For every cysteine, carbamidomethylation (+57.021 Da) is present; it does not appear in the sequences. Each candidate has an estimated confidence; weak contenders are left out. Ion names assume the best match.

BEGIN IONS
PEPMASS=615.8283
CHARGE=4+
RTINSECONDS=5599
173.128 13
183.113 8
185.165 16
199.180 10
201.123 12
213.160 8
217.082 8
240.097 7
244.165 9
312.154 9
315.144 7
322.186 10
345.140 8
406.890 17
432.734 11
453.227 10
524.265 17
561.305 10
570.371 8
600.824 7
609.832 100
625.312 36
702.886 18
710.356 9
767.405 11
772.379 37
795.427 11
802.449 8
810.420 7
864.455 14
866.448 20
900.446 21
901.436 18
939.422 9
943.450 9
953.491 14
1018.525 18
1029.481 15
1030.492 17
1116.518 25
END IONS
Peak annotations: 199.180 = a2, 244.165 = y2, 406.890 = y11^3+, 561.305 = y10^2+, 570.371 = y5, 600.824 = y11-18^2+, 609.832 = y11^2+, 702.886 = y13^2+, 810.420 = b7-18, 943.450 = b8
Peptide matches:
1. ILWQGTEDLSVPGVEHEARVPK	90%
Precursor mass error: +1.3 ppm
Matched intensity: 31%
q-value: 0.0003
Species: Mus musculus
Neutral mass: 2459.284 Da
Stretches of unproven order: I1-D8, S10-V11, G13-E17, A18-V20, P21-K22

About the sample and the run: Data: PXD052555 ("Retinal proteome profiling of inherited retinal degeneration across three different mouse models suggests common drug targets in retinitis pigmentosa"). The sample analysed here came from Mus musculus. Sample details: material: retina; genotype: wild type; health: healthy; time: postnatal day 38; setting: dark rearing to postnatal day 28, then cyclic light rearing for 9 days; sex: male. Digest: trypsin. Instrument and fragmentation method: Q Exactive, HCD.